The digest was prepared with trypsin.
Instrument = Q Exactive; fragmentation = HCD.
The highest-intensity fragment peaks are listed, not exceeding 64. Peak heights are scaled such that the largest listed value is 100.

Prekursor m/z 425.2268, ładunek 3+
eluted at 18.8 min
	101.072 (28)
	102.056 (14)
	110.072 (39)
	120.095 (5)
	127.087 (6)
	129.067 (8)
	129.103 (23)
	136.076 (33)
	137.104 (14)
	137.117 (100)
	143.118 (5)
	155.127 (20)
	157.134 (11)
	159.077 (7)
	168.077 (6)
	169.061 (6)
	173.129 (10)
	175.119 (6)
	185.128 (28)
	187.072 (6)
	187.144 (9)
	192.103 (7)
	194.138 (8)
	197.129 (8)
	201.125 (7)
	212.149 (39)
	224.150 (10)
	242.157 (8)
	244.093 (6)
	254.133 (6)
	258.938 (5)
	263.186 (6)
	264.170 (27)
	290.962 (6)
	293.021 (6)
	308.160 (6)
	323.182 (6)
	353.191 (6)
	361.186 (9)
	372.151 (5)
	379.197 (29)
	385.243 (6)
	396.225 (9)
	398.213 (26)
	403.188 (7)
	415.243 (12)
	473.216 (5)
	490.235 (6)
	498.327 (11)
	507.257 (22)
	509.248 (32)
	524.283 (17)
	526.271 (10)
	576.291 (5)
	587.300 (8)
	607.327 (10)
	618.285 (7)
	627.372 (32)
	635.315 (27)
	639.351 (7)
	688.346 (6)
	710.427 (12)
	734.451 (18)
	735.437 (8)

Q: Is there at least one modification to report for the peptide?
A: Yes, list a heavy SILAC label on R1 and a heavy SILAC label on K11.

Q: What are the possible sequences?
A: R(+10.01)PDQQLQGEGK(+8.01)
Certainty: confident, 99%

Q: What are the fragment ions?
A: 155.127 y1, 212.149 y2, 398.213 y4, 526.271 y5, 639.351 y6, 264.170 b2, 379.197 b3, 507.257 b4, 254.133 b4 2+, 635.315 b5, 137.117 y1-H2O, 194.138 y2-H2O, 323.182 y3-H2O, 509.248 y5-NH3, 361.186 b3-H2O, 490.235 b4-NH3, 618.285 b5-NH3, 244.093 int. GEG, 372.151 int. DQQ, 101.072 Q immonium, 102.056 E immonium